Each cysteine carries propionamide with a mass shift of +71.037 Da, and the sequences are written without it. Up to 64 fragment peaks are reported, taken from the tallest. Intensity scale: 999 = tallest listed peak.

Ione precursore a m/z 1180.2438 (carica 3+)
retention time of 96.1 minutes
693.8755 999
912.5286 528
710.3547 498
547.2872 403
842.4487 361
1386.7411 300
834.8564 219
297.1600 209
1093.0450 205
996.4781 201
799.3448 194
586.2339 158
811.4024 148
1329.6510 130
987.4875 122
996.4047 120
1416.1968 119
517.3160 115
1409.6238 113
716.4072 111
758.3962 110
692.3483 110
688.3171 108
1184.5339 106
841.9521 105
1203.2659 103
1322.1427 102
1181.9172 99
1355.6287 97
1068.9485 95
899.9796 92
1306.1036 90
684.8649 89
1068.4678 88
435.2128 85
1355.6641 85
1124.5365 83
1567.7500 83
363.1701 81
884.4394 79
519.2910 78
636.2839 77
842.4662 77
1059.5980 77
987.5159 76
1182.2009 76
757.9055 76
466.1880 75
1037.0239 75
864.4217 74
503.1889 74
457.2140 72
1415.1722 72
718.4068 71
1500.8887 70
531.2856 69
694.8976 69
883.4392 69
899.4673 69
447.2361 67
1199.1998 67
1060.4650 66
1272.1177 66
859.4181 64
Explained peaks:
363.1701  b3
517.3160  y5
519.2910  a5
547.2872  b5
684.8649  y13-H2O++
692.3483  b6-H2O
693.8755  y13++
710.3547  b6
716.4072  y7
757.9055  y14++
811.4024  b7
841.9521  y16++
864.4217  b8-H2O
899.4673  y17++
912.5286  y9
996.4781  b9
1059.5980  y10
1093.0450  y20++
1124.5365  b10
1272.1177  y23++
1355.6641  y25-H2O++
1386.7411  y13
1415.1722  y26++
1567.7500  b14
Top candidate: SFQALYTANQMVNVCDPAQPETFPVAQALASR [0.99]
Modified residues: only the fixed ones | Precursor mass error: +2.1 ppm | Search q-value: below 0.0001 | Protein: Alpha-mannosidase 2C1 (MAN2C1, Q9NTJ4) | Position in protein: 209-240 | Protein's organism: Homo sapiens | Residues the ladder does not order: S1-Q3, A4-L5, A8-N9, M11-V12, N13-V14, P17-A18, P20-T22, P24-V25, A26-Q27, A28-R32

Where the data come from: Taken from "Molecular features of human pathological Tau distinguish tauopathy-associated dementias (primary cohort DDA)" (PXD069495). This sample is of Homo sapiens origin. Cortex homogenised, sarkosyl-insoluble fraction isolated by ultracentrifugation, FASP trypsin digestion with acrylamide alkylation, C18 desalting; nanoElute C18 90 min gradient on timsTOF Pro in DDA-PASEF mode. Conditions of this sample: material: cerebral cortex; clinical group: Alzheimer disease; extract: sarkosyl-insoluble fraction. The protease used was trypsin. Data acquired on timsTOF Pro.